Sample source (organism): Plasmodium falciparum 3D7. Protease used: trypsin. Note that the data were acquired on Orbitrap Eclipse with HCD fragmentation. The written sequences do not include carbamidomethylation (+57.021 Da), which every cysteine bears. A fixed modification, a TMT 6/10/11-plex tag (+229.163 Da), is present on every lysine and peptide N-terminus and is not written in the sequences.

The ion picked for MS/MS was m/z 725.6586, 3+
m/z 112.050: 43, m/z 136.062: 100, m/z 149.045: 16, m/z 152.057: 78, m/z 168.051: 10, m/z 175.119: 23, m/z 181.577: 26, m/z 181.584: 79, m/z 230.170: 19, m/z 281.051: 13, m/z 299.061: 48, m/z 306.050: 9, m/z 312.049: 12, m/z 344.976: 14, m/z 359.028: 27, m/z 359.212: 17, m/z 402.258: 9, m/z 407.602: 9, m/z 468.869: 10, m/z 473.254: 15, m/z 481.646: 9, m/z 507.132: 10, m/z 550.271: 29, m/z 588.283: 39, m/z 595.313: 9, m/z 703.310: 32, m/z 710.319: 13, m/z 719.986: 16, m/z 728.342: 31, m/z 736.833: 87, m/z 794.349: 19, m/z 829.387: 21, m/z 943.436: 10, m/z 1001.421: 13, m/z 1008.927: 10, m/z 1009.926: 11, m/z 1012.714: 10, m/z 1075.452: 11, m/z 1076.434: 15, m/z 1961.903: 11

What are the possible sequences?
{"ENDN(deam)GNSDRNTPNNNNR": 0.99}

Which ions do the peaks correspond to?
175.119 -> y1 | 728.342 -> y6 | 829.387 -> y7 | 943.436 -> y8 | 550.271 -> y9 2+ | 736.833 -> y13 2+ | 794.349 -> y14 2+ | 359.212 -> b1 | 473.254 -> b2 | 588.283 -> b3 | 703.310 -> b4 | 1076.434 -> b8 | 719.986 -> prec-NH3 3+ | 230.170 -> intact tag

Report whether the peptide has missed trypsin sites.
The chain stayed uncut after R9, which makes 1.

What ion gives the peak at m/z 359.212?
The ion b1 accounts for m/z 359.212: the first residue (E), charge 1+.

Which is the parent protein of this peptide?
Rhoptry neck protein 12 (PF3D7_1017100, Q8IJM8), residues 41 to 57.